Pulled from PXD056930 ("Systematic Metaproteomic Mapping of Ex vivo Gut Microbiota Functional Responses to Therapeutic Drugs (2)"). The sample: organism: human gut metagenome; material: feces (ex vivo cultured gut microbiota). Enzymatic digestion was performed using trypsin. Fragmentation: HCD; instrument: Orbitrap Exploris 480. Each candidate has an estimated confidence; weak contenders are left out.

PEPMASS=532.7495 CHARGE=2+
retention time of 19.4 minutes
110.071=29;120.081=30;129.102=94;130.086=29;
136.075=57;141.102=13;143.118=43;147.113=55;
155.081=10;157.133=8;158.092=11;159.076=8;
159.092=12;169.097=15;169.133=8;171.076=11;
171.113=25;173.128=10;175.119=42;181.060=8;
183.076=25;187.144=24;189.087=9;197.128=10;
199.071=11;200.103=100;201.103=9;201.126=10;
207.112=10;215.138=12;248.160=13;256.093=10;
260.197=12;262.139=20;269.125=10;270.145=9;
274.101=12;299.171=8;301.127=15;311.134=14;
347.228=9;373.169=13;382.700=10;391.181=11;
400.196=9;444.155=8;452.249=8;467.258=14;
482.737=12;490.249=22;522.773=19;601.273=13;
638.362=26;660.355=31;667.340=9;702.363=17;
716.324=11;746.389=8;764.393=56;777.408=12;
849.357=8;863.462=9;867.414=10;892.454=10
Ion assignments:
* 129.102 = y1-H2O
* 130.086 = y1-NH3
* 147.113 = y1
* 189.087 = a2
* 199.071 = b2-H2O
* 256.093 = b3-H2O
* 262.139 = y2
* 274.101 = b3
* 373.169 = y3-H2O
* 391.181 = y3
* 444.155 = b5-H2O
* 490.249 = y4
* 660.355 = y6
Ranking:
#1 ESGMGIVEDK	very strong, 99%
Mods: none
Elemental formula: C43H73N11O18S
Calculated monoisotopic mass: 1063.4856 Da
Cleavages seen: 6 of 9
Termini: one end was not made by the enzyme
Order not shown by the fragments: E1-G3, G5-I6